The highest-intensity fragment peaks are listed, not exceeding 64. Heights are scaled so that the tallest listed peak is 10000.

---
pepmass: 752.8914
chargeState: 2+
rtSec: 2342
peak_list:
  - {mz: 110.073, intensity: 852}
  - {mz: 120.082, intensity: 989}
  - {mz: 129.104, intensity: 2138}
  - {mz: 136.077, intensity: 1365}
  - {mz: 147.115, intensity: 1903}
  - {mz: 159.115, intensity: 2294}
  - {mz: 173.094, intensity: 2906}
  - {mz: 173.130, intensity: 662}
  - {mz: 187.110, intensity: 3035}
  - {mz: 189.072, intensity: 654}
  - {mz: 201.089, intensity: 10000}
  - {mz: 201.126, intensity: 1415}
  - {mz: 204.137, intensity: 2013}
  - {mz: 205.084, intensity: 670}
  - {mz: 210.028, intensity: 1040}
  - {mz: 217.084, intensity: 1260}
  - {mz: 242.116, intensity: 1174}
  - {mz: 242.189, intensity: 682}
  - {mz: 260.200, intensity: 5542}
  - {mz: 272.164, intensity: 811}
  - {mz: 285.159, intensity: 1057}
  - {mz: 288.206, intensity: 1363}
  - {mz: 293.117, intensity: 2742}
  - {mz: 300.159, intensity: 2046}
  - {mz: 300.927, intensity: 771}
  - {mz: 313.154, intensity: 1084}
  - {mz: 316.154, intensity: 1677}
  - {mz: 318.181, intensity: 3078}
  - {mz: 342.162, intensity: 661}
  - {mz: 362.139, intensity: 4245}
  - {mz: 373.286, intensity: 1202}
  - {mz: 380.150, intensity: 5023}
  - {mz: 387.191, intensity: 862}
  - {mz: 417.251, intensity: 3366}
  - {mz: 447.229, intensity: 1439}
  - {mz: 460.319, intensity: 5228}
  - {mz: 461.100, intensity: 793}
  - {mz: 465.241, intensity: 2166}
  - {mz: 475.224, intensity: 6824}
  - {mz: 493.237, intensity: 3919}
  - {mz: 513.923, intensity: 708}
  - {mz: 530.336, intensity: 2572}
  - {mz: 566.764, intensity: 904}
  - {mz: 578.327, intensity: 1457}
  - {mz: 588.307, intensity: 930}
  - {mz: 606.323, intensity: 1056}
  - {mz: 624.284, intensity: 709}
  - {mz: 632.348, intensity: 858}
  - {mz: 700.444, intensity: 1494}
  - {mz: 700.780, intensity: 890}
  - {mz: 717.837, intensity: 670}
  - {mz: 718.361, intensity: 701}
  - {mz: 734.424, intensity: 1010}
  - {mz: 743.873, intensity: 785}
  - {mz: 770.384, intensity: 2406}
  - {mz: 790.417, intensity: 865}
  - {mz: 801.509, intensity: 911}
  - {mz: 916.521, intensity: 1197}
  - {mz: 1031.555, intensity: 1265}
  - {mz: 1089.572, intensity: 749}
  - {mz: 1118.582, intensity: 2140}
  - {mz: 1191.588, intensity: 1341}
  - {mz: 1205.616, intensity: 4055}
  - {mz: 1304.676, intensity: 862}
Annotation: {"147.12": "y1+", "204.14": "y2+", "318.18": "y3+", "417.25": "y4+", "530.34": "y5+", "700.44": "y7+", "916.52": "y9+", "1031.56": "y10+", "1118.58": "y11+", "1205.62": "y12+", "1304.68": "y13+", "201.09": "b2+", "300.16": "b3+", "387.19": "b4+", "129.10": "y1-H2O+", "187.11": "y2-NH3+", "173.09": "a2+", "272.16": "a3+", "316.15": "int(EVS)"}
Top hit: AEVSSDDTGIIVNGK
Est. probability: 99%
Other candidates: -
Mods: none
Formula: C62H105N17O26
Calculated mass: 1503.7417 Da
Error: +17.7 ppm
Explained intensity: 39%
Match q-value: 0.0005
Measured neutral mass: 1503.768 Da

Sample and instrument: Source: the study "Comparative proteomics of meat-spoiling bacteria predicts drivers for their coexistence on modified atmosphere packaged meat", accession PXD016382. Sample details: material: bacterial cells; medium: meat simulation medium; time: exponential growth phase. Digestion enzyme: trypsin. Fragmentation by HCD; spectra measured on Q Exactive HF-X.